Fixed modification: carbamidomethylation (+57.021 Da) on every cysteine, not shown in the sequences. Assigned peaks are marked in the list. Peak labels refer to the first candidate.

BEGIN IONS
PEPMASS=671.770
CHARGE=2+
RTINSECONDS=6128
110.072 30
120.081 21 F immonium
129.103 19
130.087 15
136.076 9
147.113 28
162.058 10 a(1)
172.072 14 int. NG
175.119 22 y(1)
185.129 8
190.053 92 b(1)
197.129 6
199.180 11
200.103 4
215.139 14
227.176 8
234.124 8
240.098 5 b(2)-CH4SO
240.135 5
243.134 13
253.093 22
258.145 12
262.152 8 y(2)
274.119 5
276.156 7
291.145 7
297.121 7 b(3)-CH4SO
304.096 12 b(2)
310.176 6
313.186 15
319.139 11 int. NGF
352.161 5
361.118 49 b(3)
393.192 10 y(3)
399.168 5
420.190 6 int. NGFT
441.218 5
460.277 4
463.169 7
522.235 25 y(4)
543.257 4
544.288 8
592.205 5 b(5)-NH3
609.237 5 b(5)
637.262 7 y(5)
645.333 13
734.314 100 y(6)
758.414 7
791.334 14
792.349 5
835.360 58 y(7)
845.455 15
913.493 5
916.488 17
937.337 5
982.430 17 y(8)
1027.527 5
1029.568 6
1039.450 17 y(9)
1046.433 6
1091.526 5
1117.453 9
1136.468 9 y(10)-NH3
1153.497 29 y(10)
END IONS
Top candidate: [+42.0106]-M[+15.9949]NGFTPDEMSR
Confidence: 90%
Also possible: nothing close
PTMs: acetylation on the N-terminus and oxidation on M1
Elemental formula: C54H83N15O21S2
Theoretical neutral mass: 1341.5329 Da
Explained intensity: 57%
Backbone bonds with an ion: 10 of 10
Organism: Homo sapiens
Observed mass: 1341.525 Da

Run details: This one is from Homo sapiens. The sample: strain: HEK293T; material: cells; method: Q Exactive, data-dependent MS/MS. Proteolytic enzyme: trypsin. Peptides were fragmented with HCD.